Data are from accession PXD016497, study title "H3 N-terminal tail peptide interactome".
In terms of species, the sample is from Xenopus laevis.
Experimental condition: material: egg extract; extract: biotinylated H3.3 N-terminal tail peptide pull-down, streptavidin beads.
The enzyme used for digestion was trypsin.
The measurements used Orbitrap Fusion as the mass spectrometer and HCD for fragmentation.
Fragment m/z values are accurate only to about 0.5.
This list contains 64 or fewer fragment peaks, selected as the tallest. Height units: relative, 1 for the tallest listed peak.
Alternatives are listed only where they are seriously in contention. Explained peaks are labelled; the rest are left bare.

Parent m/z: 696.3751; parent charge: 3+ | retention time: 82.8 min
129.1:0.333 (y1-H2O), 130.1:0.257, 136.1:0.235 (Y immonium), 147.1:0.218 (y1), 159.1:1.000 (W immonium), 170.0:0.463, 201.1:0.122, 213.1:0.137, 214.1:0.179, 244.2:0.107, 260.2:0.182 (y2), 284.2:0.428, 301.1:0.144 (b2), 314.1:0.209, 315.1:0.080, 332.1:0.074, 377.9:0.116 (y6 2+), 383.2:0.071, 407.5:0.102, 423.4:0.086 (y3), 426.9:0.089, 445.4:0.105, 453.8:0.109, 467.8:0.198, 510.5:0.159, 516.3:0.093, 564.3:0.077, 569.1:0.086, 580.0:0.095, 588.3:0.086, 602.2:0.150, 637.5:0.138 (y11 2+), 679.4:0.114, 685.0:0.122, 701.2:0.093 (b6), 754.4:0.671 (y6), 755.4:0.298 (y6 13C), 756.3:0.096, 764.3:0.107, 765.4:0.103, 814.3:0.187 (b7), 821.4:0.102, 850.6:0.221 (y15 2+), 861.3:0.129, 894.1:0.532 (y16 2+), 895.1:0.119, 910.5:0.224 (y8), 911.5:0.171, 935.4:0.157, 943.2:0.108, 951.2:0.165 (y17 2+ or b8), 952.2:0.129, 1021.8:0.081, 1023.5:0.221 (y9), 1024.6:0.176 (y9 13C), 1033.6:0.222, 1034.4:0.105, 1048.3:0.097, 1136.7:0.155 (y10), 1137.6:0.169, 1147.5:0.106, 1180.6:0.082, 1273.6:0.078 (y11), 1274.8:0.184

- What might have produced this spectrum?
    WNSGQQLHLLGVPFSYLK - confident

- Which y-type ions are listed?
  y1, y2, y3, y6, y8, y9, y10, y11, y15 and y16.

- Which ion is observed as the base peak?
  At m/z 159.1 the ion is W immonium, which denotes the immonium ion of tryptophan.